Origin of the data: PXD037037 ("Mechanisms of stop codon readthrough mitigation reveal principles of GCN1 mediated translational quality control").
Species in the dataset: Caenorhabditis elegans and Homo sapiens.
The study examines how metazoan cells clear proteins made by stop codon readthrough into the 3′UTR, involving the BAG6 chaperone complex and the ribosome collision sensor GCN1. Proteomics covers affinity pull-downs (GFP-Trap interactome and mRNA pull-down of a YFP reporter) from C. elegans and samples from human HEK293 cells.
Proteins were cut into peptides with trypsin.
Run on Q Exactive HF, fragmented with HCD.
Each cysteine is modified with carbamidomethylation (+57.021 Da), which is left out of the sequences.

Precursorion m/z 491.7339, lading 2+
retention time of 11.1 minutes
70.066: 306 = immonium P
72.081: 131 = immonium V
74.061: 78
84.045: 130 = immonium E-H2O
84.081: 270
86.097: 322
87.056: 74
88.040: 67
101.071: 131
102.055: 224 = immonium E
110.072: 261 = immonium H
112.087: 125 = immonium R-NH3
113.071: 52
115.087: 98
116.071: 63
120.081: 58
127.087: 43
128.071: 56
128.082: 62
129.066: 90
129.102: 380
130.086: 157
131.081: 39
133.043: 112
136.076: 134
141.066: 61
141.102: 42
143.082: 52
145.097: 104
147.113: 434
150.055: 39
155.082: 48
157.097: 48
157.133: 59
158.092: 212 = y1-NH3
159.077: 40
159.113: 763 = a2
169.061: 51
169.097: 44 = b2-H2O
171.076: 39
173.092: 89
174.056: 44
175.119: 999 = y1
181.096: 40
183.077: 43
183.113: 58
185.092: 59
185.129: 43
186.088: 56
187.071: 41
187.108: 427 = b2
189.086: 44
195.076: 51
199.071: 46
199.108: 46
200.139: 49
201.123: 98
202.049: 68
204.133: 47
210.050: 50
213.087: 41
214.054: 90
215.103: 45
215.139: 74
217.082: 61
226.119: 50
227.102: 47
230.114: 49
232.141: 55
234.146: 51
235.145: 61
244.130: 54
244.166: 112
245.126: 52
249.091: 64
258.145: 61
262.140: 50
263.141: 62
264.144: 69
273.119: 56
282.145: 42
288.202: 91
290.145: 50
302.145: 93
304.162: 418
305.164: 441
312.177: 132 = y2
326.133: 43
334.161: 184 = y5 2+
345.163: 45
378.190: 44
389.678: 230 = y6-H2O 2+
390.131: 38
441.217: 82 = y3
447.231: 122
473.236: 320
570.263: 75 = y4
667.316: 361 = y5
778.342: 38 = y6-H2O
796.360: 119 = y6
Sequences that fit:
1. SVEPEEHR: 99%
Formula: C40H63N13O16; Calculated mass: 981.4516 Da; Matched intensity: 40%; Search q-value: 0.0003; Source protein: AO13 ankyrin (unc-44, Q17343); Protein positions: 1797-1804